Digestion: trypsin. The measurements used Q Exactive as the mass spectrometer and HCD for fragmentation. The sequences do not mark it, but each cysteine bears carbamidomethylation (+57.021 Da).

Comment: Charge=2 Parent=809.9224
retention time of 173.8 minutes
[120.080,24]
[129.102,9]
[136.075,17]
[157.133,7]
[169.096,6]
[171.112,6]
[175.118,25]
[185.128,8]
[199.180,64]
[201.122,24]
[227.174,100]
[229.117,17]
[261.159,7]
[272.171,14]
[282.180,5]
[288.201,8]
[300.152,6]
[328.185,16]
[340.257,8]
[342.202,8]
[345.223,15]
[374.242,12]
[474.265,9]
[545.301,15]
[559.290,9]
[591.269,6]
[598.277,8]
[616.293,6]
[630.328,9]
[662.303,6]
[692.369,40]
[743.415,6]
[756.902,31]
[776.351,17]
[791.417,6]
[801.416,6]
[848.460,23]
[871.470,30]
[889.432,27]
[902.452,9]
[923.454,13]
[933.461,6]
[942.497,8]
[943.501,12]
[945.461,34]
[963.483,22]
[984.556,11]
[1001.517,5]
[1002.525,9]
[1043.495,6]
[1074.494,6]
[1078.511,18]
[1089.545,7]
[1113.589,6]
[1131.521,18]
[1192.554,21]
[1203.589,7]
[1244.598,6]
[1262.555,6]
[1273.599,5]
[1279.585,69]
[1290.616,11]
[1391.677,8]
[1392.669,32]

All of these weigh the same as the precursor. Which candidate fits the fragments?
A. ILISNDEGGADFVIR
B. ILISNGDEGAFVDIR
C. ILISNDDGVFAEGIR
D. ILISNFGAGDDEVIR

Answer: C
Matched b and y fragment ions: 9 for A, 8 for B, 14 for C and 8 for D.

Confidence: 99%
Peak identities: imm(F) (120.080), int GI (171.112), y1 (175.118), a2 (199.180), int IS (201.122), b2 (227.174), y2 (288.201), int EGI (300.152), b3 (340.257), y3 (345.223), y4 (474.265), y5 (545.301), y6 (692.369), p-NH3(2+) (801.416), y8 (848.460), y9 (963.483), y10 (1078.511), y11 (1192.554), y12-NH3 (1262.555), y12 (1279.585), y13 (1392.669)